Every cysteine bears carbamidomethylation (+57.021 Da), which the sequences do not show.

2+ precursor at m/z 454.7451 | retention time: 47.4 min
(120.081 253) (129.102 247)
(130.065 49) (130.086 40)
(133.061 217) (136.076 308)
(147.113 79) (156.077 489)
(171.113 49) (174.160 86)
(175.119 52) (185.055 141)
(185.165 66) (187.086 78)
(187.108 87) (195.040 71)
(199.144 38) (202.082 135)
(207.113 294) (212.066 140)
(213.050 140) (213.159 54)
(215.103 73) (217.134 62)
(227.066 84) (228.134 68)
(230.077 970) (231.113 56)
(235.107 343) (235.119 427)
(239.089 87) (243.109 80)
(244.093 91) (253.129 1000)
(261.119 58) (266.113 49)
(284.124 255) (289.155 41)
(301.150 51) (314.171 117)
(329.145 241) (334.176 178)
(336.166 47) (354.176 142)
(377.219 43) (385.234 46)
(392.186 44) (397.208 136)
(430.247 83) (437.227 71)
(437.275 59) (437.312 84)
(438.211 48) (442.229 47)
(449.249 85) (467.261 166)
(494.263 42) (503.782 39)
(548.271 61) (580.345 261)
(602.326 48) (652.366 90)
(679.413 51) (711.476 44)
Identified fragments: y1 (156.08), y2 (253.13), y3 (354.18), y4 (467.26), y5 (580.35), y6 (679.41), b2 (230.08), b3 (329.15), b4 (442.23), y2-H2O (235.12), y3-H2O (336.17), y4-H2O (449.25), b2-H2O (212.07), b2-NH3 (213.05), a2 (202.08), a3 (301.15), internal VL-CO (185.17), internal VL (213.16)
Match: DNVLITPH (95%)
Mods: none | Formula: C40H65N11O13 | Precursor mass error: -0.8 ppm | Cleavage: one end was not made by the enzyme

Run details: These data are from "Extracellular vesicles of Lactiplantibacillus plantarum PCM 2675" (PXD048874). Experimental condition: organism: Lactiplantibacillus plantarum; strain: PCM 2675; material: extracellular vesicles; medium: MRS agar. Proteins were subjected to digestion with trypsin. Note that the instrument was Q Exactive HF.